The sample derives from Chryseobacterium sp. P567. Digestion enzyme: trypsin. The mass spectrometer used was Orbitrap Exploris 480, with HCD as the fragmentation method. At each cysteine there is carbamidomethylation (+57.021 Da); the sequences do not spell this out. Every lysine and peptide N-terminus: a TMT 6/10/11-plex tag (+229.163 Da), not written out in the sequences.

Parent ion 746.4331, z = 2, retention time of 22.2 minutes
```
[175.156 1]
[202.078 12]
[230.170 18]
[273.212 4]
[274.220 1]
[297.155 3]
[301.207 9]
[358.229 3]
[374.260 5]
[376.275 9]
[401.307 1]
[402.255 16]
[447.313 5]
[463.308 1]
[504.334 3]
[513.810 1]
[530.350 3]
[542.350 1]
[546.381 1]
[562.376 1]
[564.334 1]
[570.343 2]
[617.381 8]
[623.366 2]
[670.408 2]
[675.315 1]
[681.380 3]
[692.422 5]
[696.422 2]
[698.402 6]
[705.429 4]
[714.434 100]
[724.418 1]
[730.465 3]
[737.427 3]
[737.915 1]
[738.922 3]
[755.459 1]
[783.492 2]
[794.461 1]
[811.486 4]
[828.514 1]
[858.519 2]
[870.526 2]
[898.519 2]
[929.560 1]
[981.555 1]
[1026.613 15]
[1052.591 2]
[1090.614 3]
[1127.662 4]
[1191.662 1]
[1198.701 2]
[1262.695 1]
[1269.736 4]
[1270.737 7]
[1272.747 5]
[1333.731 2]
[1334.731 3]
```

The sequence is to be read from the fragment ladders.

For the precursor at m/z 746.4331 in charge state 2+, the neutral mass is 1490.852 Da.

The y ions, taken from the C-terminus, build up from water plus a proton (19.018):
y1 376.275: +357.257 = K(+229.16)
y2 447.313: +71.038 = A
y4 681.380: +234.067 = a gap (could be M(+15.99) + S, in either order)
y5 794.461: +113.081 = L/I
y ion 1090.614: +296.153 = a gap that this step does not resolve
y ion 1191.662: +101.048 = T
Subtracting the last y ion from MH+: 300.20 = A with the terminal +229.16

In the b series, reading runs from the N-terminus and begins at a proton (1.007):
b1 301.207: +300.200 = A with the terminal +229.16
b2 402.255: +101.048 = T
b4 570.343: +168.088 = a gap (could be A + P, in either order)
b5 698.402: +128.059 = Q
b6 811.486: +113.084 = L/I
b7 898.519: +87.033 = S
Interval from the last b ion to the full peptide (MH+ less H2O): 575.33 = a gap that this step does not resolve

Between the cleavages of b 898.519 and y 447.313, by the precursor mass: 147.03 = M(+15.99)

These steps get as far as AT[gap 168.088]QLSM[Oxidation]AK, leaving the gaps open. Mass does not tell L from I, so L stands for either.

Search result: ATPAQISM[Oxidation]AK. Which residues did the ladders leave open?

PA weighs 168.090, for the gap of 168.088.
Total: 1490.853 Da calculated, 1490.852 Da from the precursor.

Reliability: very high
Peaks accounted for:
- y1+ +K, 376.28
- y2+ +A, 447.31
- y4+ +SM[Oxidation], 681.38
- y5+ +I, 794.46
- y8+ +PAQ, 1090.61
- y9+ +T, 1191.66
- b1+ +A, 301.21
- b2+ +T, 402.26
- b4+ +PA, 570.34
- b5+ +Q, 698.40
- b6+ +I, 811.49
- b7+ +S, 898.52
- y3-CH4SO+, 530.35
- y4-CH4SO+, 617.38
- y5-CH4SO+, 730.47
- y6-CH4SO+, 858.52
- y7-CH4SO+, 929.56
- y8-CH4SO+, 1026.61
- y9-CH4SO+, 1127.66
- b8-CH4SO+, 981.56
- b9-CH4SO+, 1052.59
- a1+, 273.21
- a2+, 374.26
- a4+, 542.35
- a5+, 670.41
- a6+, 783.49
- a7+, 870.53
- precursor-CH4SO++, 714.43
- precursor-H2O++, 737.43
- precursor-NH3++, 737.92
- internal PAQ, 297.16
- cleaved tag, 230.17